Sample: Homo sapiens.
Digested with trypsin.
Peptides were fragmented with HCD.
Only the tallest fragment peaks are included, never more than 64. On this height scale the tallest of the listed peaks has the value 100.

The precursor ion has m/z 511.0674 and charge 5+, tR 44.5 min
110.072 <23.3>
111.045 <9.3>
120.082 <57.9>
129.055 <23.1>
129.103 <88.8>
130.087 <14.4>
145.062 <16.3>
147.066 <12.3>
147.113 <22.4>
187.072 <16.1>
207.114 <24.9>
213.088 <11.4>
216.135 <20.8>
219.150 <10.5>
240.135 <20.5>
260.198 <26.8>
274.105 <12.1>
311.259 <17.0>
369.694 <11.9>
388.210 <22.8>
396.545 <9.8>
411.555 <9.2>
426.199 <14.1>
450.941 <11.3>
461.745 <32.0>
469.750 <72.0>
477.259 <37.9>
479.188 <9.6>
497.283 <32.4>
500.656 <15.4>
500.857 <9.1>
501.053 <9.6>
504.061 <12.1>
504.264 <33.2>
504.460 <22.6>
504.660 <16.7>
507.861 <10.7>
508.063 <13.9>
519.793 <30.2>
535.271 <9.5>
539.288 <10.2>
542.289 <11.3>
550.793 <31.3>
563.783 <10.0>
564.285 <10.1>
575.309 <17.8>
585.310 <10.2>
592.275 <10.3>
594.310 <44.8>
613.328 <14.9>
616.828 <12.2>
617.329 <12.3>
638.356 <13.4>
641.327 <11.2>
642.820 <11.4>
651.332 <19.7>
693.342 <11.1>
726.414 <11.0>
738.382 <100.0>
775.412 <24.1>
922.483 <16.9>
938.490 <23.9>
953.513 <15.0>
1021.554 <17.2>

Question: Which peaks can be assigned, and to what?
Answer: 147.113 -> y1; 260.198 -> y2; 504.264 -> y4; 641.327 -> y5; 738.382 -> y6; 369.694 -> y6^2; 953.513 -> y8; 477.259 -> y8^2; 550.793 -> y9^2; 594.310 -> y10^2; 396.545 -> y10^3; 651.332 -> y11^2; 240.135 -> b2; 426.199 -> b4; 539.288 -> b5; 638.356 -> b6; 775.412 -> b7; 388.210 -> b7^2; 922.483 -> b8; 461.745 -> b8^2; 1021.554 -> b9; 575.309 -> b10^2; 129.103 -> y1-H2O; 130.087 -> y1-NH3; 585.310 -> y10-H2O^2; 642.820 -> y11-NH3^2; 693.342 -> y12-NH3^2; 616.828 -> b11-H2O^2; 187.072 -> internal GE; 216.135 -> internal SK; 479.188 -> internal PHDE; 592.275 -> internal PHDEL; 110.072 -> immonium H; 120.082 -> immonium F; 617.329 -> b11-H2O^2+i

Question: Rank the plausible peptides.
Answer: (pyro)-QKGELVHFVQTNSFSKPHDELK
Reliability: very high

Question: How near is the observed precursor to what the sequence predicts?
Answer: Calculated m/z 511.0646 implies an error of +5.5 ppm.

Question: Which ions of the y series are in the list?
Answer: y1, y2, y4, y5, y6, y8, y9, y10 and y11.